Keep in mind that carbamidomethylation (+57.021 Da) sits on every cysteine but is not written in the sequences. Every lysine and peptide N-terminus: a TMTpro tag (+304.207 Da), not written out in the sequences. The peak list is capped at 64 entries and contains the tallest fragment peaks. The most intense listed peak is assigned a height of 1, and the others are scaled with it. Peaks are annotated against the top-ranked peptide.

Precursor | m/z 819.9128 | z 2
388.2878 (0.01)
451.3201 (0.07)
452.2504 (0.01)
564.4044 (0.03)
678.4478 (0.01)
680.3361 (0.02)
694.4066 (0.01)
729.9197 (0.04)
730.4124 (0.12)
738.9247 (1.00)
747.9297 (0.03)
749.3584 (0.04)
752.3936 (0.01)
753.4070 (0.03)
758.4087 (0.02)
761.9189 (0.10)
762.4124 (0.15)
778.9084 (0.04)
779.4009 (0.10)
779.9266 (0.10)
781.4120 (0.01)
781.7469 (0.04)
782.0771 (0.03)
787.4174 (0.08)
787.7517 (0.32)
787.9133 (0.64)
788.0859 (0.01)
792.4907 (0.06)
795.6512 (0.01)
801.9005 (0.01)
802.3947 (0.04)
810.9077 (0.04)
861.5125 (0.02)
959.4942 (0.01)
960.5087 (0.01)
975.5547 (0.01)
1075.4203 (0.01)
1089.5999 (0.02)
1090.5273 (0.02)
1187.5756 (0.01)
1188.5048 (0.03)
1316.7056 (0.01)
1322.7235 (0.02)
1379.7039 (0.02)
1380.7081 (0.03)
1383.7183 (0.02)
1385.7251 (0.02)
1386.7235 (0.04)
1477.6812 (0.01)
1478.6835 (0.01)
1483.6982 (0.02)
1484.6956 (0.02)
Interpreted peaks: 451.3201 = y1, 564.4044 = y2, 678.4478 = y3, 792.4907 = y4, 959.4942 = y5, 1187.5756 = y7, 452.2504 = b1, 680.3361 = b3, 1075.4203 = b6, 1188.5048 = b7, 861.5125 = y5-H3PO4, 975.5547 = y6-H3PO4, 1089.5999 = y7-H3PO4, 749.3584 = b4-H3PO4, 1090.5273 = b7-H3PO4, 787.9133 = precursor-CH4SO 2+, 810.9077 = precursor-H2O 2+
Ranked matches: {"M(+15.99)NNS(+79.97)NNLK": "probable, 90%"}
Calculated monoisotopic mass: 1637.8094 Da
Share of listed intensity explained: 29%
Taxon: Plasmodium falciparum
Order not fixed by the main ion series: none

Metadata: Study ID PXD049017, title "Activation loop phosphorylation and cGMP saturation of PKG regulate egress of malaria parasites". Sampled organism(s): Plasmodium falciparum 3D7. Recorded for this sample: strain: 3D7; material: schizonts; treatment: compound 2 for 2 h then washout for 15 min; extract: phosphopeptides (SMOAC TiO2 and Fe-NTA), high pH reversed-phase fraction; tmt mix: PKG-GFP control, pkg T695A and pkg T695E lines (rapamycin treated), 3 biological x 2 technical replicates; fraction: 4. The protease here was trypsin. Measured on Orbitrap Eclipse (CID).